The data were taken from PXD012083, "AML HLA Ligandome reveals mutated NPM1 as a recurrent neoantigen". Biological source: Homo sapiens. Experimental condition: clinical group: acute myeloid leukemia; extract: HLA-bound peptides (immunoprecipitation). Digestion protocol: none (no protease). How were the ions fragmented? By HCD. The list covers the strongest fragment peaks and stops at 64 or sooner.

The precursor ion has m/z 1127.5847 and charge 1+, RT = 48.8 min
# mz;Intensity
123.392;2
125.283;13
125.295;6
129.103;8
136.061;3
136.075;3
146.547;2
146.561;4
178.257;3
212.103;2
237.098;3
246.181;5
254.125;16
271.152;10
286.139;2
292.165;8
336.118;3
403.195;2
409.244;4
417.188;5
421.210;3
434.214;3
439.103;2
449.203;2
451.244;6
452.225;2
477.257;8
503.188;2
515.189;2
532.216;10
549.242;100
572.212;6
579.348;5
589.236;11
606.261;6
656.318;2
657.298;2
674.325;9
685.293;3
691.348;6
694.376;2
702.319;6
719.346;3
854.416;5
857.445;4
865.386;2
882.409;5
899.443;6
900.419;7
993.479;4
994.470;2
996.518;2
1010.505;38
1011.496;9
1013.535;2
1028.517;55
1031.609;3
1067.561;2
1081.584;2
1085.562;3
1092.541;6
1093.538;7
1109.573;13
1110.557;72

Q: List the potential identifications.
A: NRYDGIYKV, probability 0.99

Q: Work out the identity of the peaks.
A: 549.24: b4; 1110.56: precursor-NH3; 1010.51: b8; 1109.57: precursor-H2O; 589.24: b5-NH3; 532.22: b4-NH3; 271.15: b2; 292.17: int(YK); 691.35: a6; 702.32: b6-NH3; 606.26: b5; 579.35: y5; 882.41: b7; 246.18: y2; 854.42: a7; 993.48: b8-NH3; 409.24: y3; 857.45: y7; 719.35: b6; 434.21: b3; 136.08: immonium Y; 336.12: int(YDG); 449.20: int(YDGI); 996.52: y8-NH3; 1013.54: y8; 865.39: b7-NH3; 694.38: y6; 286.14: int(DGI)

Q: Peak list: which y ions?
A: y2, y3, y5, y6, y7 and y8.

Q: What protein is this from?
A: E3 ubiquitin-protein ligase UHRF1 (UHRF1, Q96T88), residues 553 to 561 (not unique: other genes encoding it, 1).

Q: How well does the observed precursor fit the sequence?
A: m/z (calc) = 1127.5844; error = +0.3 ppm.

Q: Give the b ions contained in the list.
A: b2, b3, b4, b5, b6, b7 and b8.